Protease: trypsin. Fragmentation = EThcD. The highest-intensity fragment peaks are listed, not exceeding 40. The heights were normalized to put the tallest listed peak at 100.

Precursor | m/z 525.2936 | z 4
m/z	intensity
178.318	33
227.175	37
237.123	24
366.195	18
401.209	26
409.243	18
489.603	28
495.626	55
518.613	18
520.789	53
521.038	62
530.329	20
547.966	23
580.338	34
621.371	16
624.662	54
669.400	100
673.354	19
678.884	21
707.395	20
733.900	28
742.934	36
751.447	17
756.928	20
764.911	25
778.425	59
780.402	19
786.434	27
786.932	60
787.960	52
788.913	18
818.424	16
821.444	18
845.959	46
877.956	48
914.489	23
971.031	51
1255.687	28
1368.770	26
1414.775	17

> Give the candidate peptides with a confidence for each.
LLTEPDGNVSIVLGQHHIR (confident, 99%)

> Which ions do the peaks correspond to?
521.038: parent-17^4, 624.662: y17^3, 520.789: parent-18^4, 971.031: c18^2, 877.956: z16^2, 845.959: c16^2, 227.175: b2, 580.338: y10^2, 1255.687: c12, 1368.770: c13, 764.911: z14^2, 914.489: c17^2, 547.966: y15^3, 678.884: z12^2, 707.395: z13^2, 673.354: y5-17, 821.444: y15^2, 409.243: z3, 366.195: z6^2

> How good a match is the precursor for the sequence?
Error +5.8 ppm vs. calculated m/z 525.2905.

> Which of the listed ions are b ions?
b2.